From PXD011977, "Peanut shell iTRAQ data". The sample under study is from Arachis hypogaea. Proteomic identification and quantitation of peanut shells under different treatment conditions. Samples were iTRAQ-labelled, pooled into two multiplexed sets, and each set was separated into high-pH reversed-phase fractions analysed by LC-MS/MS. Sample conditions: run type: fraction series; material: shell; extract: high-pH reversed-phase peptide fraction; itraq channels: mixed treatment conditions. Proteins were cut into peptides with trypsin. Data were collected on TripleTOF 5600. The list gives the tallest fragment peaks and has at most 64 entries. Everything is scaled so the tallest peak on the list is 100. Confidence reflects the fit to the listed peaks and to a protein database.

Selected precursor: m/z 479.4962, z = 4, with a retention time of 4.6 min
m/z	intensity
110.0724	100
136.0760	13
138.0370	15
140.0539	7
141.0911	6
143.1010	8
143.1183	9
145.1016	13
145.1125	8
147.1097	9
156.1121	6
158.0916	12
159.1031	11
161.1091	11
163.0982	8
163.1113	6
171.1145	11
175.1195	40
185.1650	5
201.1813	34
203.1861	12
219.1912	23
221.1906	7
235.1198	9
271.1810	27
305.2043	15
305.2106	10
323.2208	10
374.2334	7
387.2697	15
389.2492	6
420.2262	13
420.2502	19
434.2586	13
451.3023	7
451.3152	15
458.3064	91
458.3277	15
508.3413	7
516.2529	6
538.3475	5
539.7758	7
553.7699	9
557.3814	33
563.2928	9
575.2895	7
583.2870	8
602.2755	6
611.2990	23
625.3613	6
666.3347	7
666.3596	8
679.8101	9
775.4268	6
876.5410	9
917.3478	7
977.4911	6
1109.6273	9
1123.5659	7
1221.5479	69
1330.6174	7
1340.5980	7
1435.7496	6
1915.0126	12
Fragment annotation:
175.1195 → y1 +R
387.2697 → y3 +VI
458.3064 → y4 +A
557.3814 → y5 +V
434.2586 → b1 +(+304.21)-E
563.2928 → b2 +E
977.4911 → b6
553.7699 → b7++ +E
1221.5479 → b8 +D
679.8101 → b9++ +H
158.0916 → y1-NH3
271.1810 → y2-NH3
602.2755 → b8-H2O++
1340.5980 → b9-H2O
110.0724 → Imm-H
305.2106 → tag ion
Interpretation: (+304.21)-EESRGNEDHVAVIR
Conf.: 99%
Close rivals: none
Formula: C72[13C]7H131N26[15N]O28 | Precursor error: -15.9 ppm | Explained intensity: 48% | Order not shown by the fragments: S3-N6, V12-I13